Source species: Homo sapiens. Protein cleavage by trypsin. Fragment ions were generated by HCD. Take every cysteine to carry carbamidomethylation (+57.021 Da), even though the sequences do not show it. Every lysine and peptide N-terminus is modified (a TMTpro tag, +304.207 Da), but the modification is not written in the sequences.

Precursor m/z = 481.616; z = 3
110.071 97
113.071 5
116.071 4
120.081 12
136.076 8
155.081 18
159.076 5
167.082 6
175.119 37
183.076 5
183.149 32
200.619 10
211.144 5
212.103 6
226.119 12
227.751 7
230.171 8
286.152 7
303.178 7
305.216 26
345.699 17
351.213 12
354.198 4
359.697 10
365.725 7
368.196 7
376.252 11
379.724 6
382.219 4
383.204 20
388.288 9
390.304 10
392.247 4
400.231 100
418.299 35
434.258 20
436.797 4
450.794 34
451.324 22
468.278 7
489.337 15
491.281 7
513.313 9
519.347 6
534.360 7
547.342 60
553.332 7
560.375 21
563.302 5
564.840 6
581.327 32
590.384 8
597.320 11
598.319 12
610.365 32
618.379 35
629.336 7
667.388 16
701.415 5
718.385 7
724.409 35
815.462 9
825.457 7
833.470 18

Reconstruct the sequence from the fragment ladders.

The precursor appears at m/z 481.616 with charge 3+; its neutral mass is 1441.826 Da.

y series | from C-terminus | start H2O + H+ (19.018):
y1 175.119: +156.101 = R
y2 303.178: +128.059 = Q
y3 400.231: +97.053 = P
y4 513.313: +113.082 = L/I
y5 610.365: +97.052 = P
y6 667.388: +57.023 = G
y7 724.409: +57.021 = G
y8 825.457: +101.048 = T
How far from the last y ion to MH+? 617.38 = residues left unassigned

b ions in order from the N-terminus, measured from a proton (1.007):
b1 418.299: +417.292 = L/I with the terminal +304.21
b2 547.342: +129.043 = E
b3 618.379: +71.037 = A
b? 833.470: +215.091 = tentatively N + T, or Q + S, order unknown

Peptide matched to the spectrum: LEATGGPIPQR, computed mass 1441.821 Da. Note that the steps do not separate L from I.

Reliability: 0.99
Assignments:
int. GP 155.081
int. TG 159.076
y1 175.119
int. PI-CO 183.149
y3++ 200.619
int. PI 211.144
int. GGP 212.103
int. PQ 226.119
y2-NH3 286.152
y2 303.178
tag ion 305.216
y7-NH3++ 354.198
y3-H2O 382.219
y3-NH3 383.204
a1 390.304
y3 400.231
b1 418.299
y4 513.313
a2 519.347
b2 547.342
a3 590.384
y5 610.365
b3 618.379
y6 667.388
b4-H2O 701.415
y7 724.409
b6-H2O 815.462
y8 825.457
b6 833.470